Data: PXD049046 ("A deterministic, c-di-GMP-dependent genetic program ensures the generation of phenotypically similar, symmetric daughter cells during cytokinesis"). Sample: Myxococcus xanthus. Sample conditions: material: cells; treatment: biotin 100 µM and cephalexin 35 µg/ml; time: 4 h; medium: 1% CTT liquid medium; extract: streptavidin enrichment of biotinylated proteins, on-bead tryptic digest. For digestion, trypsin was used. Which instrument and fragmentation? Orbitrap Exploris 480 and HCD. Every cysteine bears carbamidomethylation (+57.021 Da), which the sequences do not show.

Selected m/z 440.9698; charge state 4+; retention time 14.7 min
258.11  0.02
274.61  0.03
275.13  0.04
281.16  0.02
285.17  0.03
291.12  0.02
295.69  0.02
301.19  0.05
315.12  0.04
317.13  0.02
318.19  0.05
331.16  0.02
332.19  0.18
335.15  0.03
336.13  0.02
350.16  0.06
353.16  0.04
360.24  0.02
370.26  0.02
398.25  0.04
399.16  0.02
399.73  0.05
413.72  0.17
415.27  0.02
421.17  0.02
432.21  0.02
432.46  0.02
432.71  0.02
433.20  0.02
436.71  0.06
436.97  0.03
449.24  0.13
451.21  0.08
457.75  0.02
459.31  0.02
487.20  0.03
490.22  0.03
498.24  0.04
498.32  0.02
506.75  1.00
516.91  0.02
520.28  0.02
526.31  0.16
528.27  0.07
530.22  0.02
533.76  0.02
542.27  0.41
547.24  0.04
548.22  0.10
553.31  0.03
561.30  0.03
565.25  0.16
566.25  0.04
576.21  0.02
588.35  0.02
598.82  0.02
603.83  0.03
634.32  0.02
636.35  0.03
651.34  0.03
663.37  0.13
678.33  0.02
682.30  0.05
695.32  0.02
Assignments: y3 +HHG = 350.16; y4 +T = 451.21; y5 +N = 565.25; y6 +L = 678.33; b2 +RQ = 285.17; b3 +L = 398.25; b4 +Q = 526.31; b5 +H = 663.37; b5 2+ = 332.19; b6 2+ +Y = 413.72; b7 2+ +A = 449.24; b8 2+ +D = 506.75; b9 2+ +A = 542.27; b10 2+ +L = 598.82; y4-H2O = 433.20; y5-H2O = 547.24; y5-NH3 = 548.22; y5-NH3 2+ = 274.61; y6-NH3 2+ = 331.16; b8-NH3 2+ = 498.24; b9-NH3 2+ = 533.76; a3 = 370.26; a4 = 498.32; p-NH3 4+ = 436.71; internal-HH = 275.13; internal-NTH-H2O = 335.15; internal-NTH = 353.16; internal-YADA = 421.17; internal-HYAD = 487.20; p-NH3 4+ iso1 = 436.97
Match: RQLQHYADALNTHHG, firm, 99%
Modifications: none
Calculated mass: 1759.8503 Da
Explained intensity: 77%
Bond coverage: 11 of 14
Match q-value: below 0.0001
From protein: RedA (redA, Q5U9F8)
Location: 158-172
Organism: Myxococcus xanthus
Residues the ladder does not order: R1-Q2, H13-G15